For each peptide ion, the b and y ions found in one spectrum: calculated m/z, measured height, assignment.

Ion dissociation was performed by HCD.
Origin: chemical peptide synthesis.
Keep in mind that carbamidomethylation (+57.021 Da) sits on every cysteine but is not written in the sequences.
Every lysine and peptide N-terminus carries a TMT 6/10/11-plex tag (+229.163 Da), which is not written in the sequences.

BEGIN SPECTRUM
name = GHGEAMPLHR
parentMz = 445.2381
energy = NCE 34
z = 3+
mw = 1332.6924
MZ	relative abundance	Annotation
175.119	27	y1
212.629	33	b2^2
213.135	10	y3^2
241.140	24	b3^2
261.661	20	y4^2
287.192	7	b1
305.661	100	b4^2
312.178	14	y2
327.181	6	y5^2
341.180	86	b5^2
406.700	1	b6^2
424.251	21	b2
425.262	21	y3
481.272	11	b3
522.315	97	y4
610.315	20	b4
653.355	15	y5
681.352	24	b5
724.392	9	y6
812.392	4	b6
853.435	1	y7
910.456	1	y8
END SPECTRUM

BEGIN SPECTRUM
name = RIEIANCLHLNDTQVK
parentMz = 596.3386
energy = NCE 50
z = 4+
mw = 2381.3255
MZ	relative abundance	Annotation
193.639	9	b1^2
250.181	1	b2^2
314.703	50	b3^2
371.245	17	b4^2
376.276	80	y1
386.271	13	b1
406.763	35	b5^2
446.250	2	b9^3
463.785	100	b6^2
475.344	37	y2
543.800	55	b7^2
600.342	7	b8^2
603.403	10	y3
628.398	19	b3
668.872	2	b9^2
704.450	8	y4
741.482	9	b4
812.519	19	b5
819.477	4	y5
926.562	38	b6
933.520	3	y6
1086.593	11	b7
1199.677	4	b8
END SPECTRUM

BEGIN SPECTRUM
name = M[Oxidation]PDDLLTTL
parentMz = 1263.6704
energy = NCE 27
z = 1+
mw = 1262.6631
MZ	relative abundance	Annotation
377.206	100	b1
474.258	2	b2
589.285	45	b3
704.312	92	b4
817.396	53	b5
887.472	46	y8
930.480	90	b6
1031.528	48	b7
1132.576	33	b8
END SPECTRUM

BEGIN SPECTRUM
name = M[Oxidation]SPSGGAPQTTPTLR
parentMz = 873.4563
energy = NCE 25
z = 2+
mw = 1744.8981
MZ	relative abundance	Annotation
175.119	47	y1
288.203	5	y2
377.206	82	b1
389.251	2	y3
464.238	77	b2
486.303	53	y4
587.351	16	y5
641.841	5	y13^2
648.322	10	b4
685.357	10	y14^2
688.399	8	y6
705.344	5	b5
762.365	8	b6
833.402	72	b7
913.510	64	y8
984.547	11	y9
1041.569	10	y10
1058.514	9	b9
1098.590	16	y11
1159.562	10	b10
1185.622	7	y12
1260.609	42	b11
1282.675	100	y13
1369.707	67	y14
1458.710	4	b13
1571.794	15	b14
END SPECTRUM